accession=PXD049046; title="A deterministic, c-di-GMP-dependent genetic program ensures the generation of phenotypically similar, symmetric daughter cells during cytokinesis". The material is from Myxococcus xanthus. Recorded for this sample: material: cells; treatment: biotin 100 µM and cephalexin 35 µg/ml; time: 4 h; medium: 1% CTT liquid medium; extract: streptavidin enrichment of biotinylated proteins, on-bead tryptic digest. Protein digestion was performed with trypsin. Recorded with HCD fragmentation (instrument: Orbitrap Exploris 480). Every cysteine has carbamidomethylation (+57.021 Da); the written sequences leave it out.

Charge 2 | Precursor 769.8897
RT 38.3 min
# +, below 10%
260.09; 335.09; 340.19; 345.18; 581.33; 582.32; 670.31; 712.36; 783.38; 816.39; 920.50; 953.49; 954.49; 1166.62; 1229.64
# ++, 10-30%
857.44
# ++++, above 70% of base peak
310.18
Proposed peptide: GSDIPELAGLFEPPP
Conf.: fairly confident, 90%
Calculated mass: 1537.7664 Da | Precursor error: -1.0 ppm | Backbone bonds with an ion: 6 of 14 | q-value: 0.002 | Neutral mass: 1537.765 Da | Stretches of unproven order: G1-D3, P5-L7, G9-L10, F11-E12
Peak annotations: 310.18 y3+, 260.09 b3+, 340.19 int(IPE), 953.49 b10+, 783.38 b8+, 712.36 b7+, 1166.62 y11+